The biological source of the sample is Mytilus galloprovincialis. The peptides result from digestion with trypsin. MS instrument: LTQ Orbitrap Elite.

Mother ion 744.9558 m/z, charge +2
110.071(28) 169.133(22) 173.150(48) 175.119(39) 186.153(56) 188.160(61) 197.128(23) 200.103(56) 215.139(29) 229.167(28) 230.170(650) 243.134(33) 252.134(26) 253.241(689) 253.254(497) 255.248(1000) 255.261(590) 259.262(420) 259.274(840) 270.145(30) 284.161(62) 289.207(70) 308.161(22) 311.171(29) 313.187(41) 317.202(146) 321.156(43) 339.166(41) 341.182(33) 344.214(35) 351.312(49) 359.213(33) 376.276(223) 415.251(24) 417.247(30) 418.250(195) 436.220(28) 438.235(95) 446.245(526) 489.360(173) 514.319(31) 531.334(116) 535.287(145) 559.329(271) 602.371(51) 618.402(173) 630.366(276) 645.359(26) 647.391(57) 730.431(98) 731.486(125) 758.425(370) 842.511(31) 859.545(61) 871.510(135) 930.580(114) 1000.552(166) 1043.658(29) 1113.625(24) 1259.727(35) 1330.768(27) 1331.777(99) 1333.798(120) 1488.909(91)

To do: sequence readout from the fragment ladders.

The 2+ precursor ion, m/z 744.9558, has neutral mass 1487.897 Da.

y ions: C-terminus first, starting mass water plus a proton (19.018):
y1 376.276: +357.258 = K(+229.16)
y2 489.360: +113.084 = L/I
y3 618.402: +129.042 = E
y4 731.486: +113.084 = L/I
y5 859.545: +128.059 = Q
y6 930.580: +71.035 = A
y7 1043.658: +113.078 = L/I
Difference between MH+ and the last y ion: 445.25 = a gap, perhaps D + T, or E + S, after taking off the terminal +229.16

The b ions, taken from the N-terminus, build up from a proton (1.007):
b1 317.202: +316.195 = S with the terminal +229.16
b2 446.245: +129.043 = E
b3 559.329: +113.084 = L/I
b4 630.366: +71.037 = A
b5 758.425: +128.059 = Q
b6 871.510: +113.085 = L/I
b7 1000.552: +129.042 = E
Taking water and the last b ion from MH+ leaves 470.34 = a gap, perhaps K(+229.16) + L/I

[+229.1629]-SEIAQIELK[+229.1629] is the matched peptide, and its calculated mass is 1487.896 Da. Telling L from I takes more than these masses.

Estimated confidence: 0.99
Assigned peaks:
| m/z | ion |
|---|---|
| 230.170 | cleaved tag |
| 289.207 | a1+ |
| 313.187 | int. IAQ |
| 317.202 | b1+ |
| 376.276 | y1+ |
| 418.250 | a2+ |
| 446.245 | b2+ |
| 489.360 | y2+ |
| 531.334 | a3+ |
| 559.329 | b3+ |
| 602.371 | a4+ |
| 618.402 | y3+ |
| 630.366 | b4+ |
| 730.431 | a5+ |
| 731.486 | y4+ |
| 758.425 | b5+ |
| 842.511 | y5-NH3+ |
| 859.545 | y5+ |
| 871.510 | b6+ |
| 930.580 | y6+ |
| 1000.552 | b7+ |
| 1043.658 | y7+ |
| 1488.909 | p+ |